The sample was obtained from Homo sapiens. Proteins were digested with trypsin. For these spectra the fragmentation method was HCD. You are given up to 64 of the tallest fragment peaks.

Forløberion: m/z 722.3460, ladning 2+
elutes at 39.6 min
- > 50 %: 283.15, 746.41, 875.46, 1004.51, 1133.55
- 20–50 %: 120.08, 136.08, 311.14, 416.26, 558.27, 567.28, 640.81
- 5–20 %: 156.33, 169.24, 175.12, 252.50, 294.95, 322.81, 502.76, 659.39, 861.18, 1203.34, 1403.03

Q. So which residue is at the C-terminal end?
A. R, arginine.

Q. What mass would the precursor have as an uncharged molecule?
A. 1442.677 Da, calculated as (m/z − 1.00728) × 2.

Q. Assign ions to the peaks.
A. 175.12 [y1] | 416.26 [y4] | 659.39 [y6] | 746.41 [y7] | 875.46 [y8] | 1004.51 [y9] | 502.76 [y9++] | 1133.55 [y10] | 567.28 [y10++] | 640.81 [y11++] | 311.14 [b2] | 558.27 [y10-H2O++] | 283.15 [a2] | 120.08 [imm(F)] | 136.08 [imm(Y)]

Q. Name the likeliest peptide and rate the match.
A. YFEEESKDLAGR
Est. probability: 0.99
Competing matches: none found

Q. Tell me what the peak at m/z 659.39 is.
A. The annotation at m/z 659.39 is y6, which stands for the last 6 residues (KDLAGR), charge 1+.

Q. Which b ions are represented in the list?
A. b2.

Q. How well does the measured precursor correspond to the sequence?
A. Theoretical m/z 722.3412; mass error +6.7 ppm.

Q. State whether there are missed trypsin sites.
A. 1, located after K7.